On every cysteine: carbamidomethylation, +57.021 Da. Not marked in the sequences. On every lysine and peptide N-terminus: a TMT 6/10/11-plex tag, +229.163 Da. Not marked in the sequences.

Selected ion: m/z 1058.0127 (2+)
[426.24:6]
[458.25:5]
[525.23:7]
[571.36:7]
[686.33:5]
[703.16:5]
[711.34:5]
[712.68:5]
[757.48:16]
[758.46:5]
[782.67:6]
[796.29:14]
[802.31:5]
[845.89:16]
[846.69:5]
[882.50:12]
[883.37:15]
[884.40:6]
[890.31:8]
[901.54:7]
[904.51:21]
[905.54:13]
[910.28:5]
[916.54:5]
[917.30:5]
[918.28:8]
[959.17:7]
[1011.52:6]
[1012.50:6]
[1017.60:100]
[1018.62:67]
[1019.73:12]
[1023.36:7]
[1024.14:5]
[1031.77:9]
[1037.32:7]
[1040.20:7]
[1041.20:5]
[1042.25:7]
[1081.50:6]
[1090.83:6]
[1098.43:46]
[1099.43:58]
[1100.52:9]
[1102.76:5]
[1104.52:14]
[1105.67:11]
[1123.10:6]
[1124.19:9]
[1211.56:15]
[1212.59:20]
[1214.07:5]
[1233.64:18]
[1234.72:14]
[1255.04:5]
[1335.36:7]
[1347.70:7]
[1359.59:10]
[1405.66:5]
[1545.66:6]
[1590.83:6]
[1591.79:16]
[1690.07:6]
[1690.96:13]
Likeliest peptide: EVIDAFISENGWVEDY, very strong, 99%
Formula: C94[13C]4H140N19[15N]O32
Calculated mass: 2114.0047 Da
Error: +2.9 ppm
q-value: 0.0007
Protein match: E3 ubiquitin-protein ligase CHIP (STUB1, Q9UNE7)
Protein's organism: Homo sapiens
Precursor neutral mass: 2114.011 Da
What each peak is:
y3	426.24
y4	525.23
y5	711.34
y7	882.50
y8	1011.52
y9	1098.43
y10	1211.56
b2	458.25
b3	571.36
b4	686.33
b5	757.48
b6	904.51
b7	1017.60
b8	1104.52
b9	1233.64
b10	1347.70
b12	1590.83
y9-NH3	1081.50
b5 isotope	758.46
b6 isotope	905.54
b7 isotope	1018.62
b8 isotope	1105.67
b9 isotope	1234.72

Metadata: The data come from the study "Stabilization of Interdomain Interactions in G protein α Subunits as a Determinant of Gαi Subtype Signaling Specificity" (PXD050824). This sample is of Homo sapiens origin. Proteins were proteolysed with trypsin. How were the spectra acquired? On Orbitrap Fusion, using CID. Fragment tolerance: 0.5 m/z.